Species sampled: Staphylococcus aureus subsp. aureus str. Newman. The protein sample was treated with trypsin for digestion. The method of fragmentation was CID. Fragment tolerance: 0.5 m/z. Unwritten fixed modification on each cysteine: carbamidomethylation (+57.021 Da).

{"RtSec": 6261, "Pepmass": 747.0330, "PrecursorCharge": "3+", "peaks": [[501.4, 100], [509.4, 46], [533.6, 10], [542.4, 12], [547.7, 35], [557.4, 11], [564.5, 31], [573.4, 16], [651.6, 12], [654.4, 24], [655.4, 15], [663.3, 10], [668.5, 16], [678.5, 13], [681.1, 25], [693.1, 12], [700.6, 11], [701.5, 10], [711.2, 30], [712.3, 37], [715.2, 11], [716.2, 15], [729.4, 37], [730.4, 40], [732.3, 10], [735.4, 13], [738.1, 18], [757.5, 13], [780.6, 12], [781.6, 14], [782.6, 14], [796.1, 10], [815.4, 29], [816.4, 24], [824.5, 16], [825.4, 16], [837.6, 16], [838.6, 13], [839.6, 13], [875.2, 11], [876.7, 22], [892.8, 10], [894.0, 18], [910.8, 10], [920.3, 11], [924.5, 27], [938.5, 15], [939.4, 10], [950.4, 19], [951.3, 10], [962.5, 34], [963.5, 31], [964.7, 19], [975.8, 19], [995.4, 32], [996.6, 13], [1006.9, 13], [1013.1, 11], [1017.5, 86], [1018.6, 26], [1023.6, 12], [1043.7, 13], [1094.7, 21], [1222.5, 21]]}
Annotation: y5 557.4, y7 757.5, y9 1017.5, y9++ 509.4, y10++ 573.4, y18++ 1013.1, b9 995.4, b10++ 547.7, b11 1222.5, b9 isotope 996.6, y9 isotope 1018.6
Hits: {"LTDMGYQEGVQPYAEGVFVK(+8)": 0.99}
Elemental formula: C95[13C]6H151N21[15N]2O32S; Precursor mass error: +0.6 ppm; Intensity explained: 23%; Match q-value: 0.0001; Source protein: Carbamoyl phosphate synthase large chain (carB, A6QGA4); Protein's organism: Staphylococcus aureus; Order not shown by the fragments: L1-T2, D3-G9, P12-Y13, A14-E15, G16-K20